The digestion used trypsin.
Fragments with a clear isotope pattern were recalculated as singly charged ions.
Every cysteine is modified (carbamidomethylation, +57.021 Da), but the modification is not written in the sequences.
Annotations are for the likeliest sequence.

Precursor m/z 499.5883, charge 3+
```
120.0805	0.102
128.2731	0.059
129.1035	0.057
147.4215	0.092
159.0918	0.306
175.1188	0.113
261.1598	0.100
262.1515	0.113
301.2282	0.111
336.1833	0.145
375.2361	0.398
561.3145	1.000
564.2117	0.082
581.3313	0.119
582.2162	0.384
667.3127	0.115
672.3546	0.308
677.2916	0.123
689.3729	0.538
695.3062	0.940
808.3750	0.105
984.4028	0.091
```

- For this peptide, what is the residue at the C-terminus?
  Residue: arginine (R).

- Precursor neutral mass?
  Using (m/z − 1.00728) × 3, the mass is 1495.743 Da.

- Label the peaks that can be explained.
  159.0918 -> immonium W | 175.1188 -> y1 | 262.1515 -> y2 | 336.1833 -> y5-H2O 2+ | 375.2361 -> y3 | 561.3145 -> y4 | 582.2162 -> b5 | 677.2916 -> b6-H2O | 689.3729 -> y5 | 695.3062 -> b6

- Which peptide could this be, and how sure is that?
  1) EAHDELIQWLSR, high

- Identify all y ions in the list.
  y1, y2, y3, y4 and y5.

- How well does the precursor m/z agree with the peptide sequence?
  +0.8 ppm, based on a calculated m/z of 499.5879.

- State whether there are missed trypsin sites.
  No missed cleavages.